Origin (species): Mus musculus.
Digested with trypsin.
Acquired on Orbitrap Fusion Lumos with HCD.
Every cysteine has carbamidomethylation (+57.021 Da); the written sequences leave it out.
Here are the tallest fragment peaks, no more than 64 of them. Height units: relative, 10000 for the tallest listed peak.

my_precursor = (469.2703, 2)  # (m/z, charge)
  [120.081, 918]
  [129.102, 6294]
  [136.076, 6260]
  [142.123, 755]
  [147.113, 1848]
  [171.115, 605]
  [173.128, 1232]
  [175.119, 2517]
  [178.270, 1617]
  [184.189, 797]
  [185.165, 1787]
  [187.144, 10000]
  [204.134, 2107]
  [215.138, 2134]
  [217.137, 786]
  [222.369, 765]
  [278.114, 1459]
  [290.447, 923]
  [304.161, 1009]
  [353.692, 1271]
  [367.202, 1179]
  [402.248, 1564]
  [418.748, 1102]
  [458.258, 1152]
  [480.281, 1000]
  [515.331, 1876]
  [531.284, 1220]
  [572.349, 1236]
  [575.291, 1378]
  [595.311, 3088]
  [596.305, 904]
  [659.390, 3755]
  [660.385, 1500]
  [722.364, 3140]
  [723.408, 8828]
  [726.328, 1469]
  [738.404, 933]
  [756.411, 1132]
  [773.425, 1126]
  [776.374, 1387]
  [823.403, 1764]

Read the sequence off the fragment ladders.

The neutral mass of the precursor (m/z 469.2703, 2+) is 936.526 Da.

y series | from C-terminus | start H2O + H+ (19.018):
y1 147.113: +128.095 = K
y2 204.134: +57.021 = G
y3 367.202: +163.068 = Y
y4 480.281: +113.079 = L/I
y5 595.311: +115.030 = D
y6 723.408: +128.097 = K
MH+ - last y ion: 214.13 = possibly L/I + T (order not shown)

Reading the b ions from the N-terminus, with a proton (1.007) as the start:
b2 215.138: +214.131 = possibly L/I + T (order not shown)
b4 458.258: +243.120 = possibly D + K, or G + W, or R + S (order not shown)

What the steps support is [214.131 Da]KDLYGK; they leave the rest open. Read L as L or I.

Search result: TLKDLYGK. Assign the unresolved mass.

Gap 214.131 -> TL (214.132)
Whole peptide: calculated 936.528 Da, measured 936.526.

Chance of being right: 99%
Assignments: 187.14 a2 | 723.41 y6 | 129.10 y1-H2O | 136.08 Y immonium | 595.31 y5 | 215.14 b2 | 204.13 y2 | 147.11 y1 | 353.69 y6-NH3 2+ | 367.20 y3 | 458.26 b4 | 773.43 b7-H2O | 418.75 y7 2+ | 480.28 y4